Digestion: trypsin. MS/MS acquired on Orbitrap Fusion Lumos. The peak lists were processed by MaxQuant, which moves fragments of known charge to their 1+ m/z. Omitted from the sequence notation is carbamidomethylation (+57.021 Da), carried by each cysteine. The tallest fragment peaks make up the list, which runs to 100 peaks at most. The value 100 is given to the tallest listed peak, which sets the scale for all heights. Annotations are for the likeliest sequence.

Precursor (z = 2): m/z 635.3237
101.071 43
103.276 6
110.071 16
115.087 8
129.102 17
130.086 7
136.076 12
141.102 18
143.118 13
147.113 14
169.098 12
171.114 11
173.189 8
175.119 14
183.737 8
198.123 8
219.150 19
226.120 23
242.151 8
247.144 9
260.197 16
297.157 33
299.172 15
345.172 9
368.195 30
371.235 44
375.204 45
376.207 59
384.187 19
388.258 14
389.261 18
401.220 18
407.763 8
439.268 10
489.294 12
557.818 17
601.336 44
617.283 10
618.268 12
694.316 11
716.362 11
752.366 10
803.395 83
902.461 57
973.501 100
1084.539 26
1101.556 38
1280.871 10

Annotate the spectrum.
101.071 -> imm. Q, 141.102 -> a_2+, 143.118 -> internal-AV-CO, 169.098 -> b_2+, 171.114 -> internal-AV, 175.119 -> y_1+, 198.123 -> internal-PQ-CO, 226.120 -> internal-PQ, 297.157 -> b_3+, 299.172 -> internal-QAV, 368.195 -> b_4+, 384.187 -> y_3-NH3+, 401.220 -> y_3+, 601.336 -> y_5+, 716.362 -> y_6+, 752.366 -> b_8-H2O+, 803.395 -> y_7+, 902.461 -> y_8+, 973.501 -> y_9+, 1084.539 -> y_10-NH3+, 1101.556 -> y_10+

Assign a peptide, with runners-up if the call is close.
APQAVSDTVPER
Confidence in the match: 99%

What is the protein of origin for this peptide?
RNA polymerase II elongation factor ELL2 (ELL2, O00472), residues 169 to 180.